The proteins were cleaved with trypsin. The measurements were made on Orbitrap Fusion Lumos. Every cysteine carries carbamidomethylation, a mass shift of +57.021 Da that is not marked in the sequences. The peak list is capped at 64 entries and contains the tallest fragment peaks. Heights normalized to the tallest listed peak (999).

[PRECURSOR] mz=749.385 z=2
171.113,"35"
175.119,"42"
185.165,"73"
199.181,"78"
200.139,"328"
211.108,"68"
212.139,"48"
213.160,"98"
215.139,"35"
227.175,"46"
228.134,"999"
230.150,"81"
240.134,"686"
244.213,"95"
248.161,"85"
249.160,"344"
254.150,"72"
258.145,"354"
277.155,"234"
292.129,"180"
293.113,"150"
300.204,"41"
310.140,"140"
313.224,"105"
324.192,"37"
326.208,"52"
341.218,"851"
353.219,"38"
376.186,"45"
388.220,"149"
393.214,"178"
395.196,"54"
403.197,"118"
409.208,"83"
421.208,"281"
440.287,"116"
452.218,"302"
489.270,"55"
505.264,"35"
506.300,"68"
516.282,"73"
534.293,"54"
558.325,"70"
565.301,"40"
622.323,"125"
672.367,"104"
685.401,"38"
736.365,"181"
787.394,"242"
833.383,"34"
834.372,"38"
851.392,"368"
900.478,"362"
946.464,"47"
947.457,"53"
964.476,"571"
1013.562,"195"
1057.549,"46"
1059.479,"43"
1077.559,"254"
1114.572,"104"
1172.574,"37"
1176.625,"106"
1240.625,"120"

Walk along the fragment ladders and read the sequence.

For precursor m/z 749.385 and charge 2+: neutral mass 1496.755 Da.

In the y series, reading runs from the C-terminus and begins at water plus a proton (19.018):
y2 248.161: +229.143 = a gap that fits K + T (order open)
y3 395.196: +147.035 = M(+15.99)
y4 452.218: +57.022 = G
y5 565.301: +113.083 = L/I
y6 622.323: +57.022 = G
y7 736.365: +114.042 = N
y8 851.392: +115.027 = D
y9 964.476: +113.084 = L/I
y10 1077.559: +113.083 = L/I
y11 1240.625: +163.066 = Y
Delta (MH+ - last y): 257.14 = a gap that fits E + K, or R + T (order open)

b-ion series, N-terminus onward, starting at 1.007 (a proton):
b? 258.145: +257.138 = a gap that fits E + K, or R + T (order open)
b? 421.208: +163.063 = Y
b? 534.293: +113.085 = L/I

So far the sequence reads <257.138>YLLDNGLGM(+15.99)<229.143>, with masses in place of the unread parts. L stands for leucine or isoleucine, which have the same mass.

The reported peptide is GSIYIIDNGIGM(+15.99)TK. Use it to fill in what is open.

257.138: GSI, 257.138 by calculation
229.143: TK, 229.143 by calculation
Its calculated mass is 1496.754 Da, and the precursor gives 1496.755.

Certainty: firm, 99%
Fragment matches: GIG internal at 228.134, b3-H2O at 240.134, y9 at 964.476, y8 at 851.392, y9-CH4SO at 900.478, b3 at 258.145, y4 at 452.218, b4 at 421.208, y10 at 1077.559, y8-CH4SO at 787.394, y10-CH4SO at 1013.562, y7 at 736.365, a4 at 393.214, y4-CH4SO at 388.220, y6 at 622.323, y11 at 1240.625, b4-H2O at 403.197, y11-CH4SO at 1176.625, y7-CH4SO at 672.367, y2 at 248.161, a3 at 230.150, b5-H2O at 516.282, y6-CH4SO at 558.325, a5 at 506.300, y3 at 395.196, b5 at 534.293, y9-NH3 at 947.457, y9-H2O at 946.464, y5 at 565.301, y8-NH3 at 834.372, YIID internal at 505.264, y8-H2O at 833.383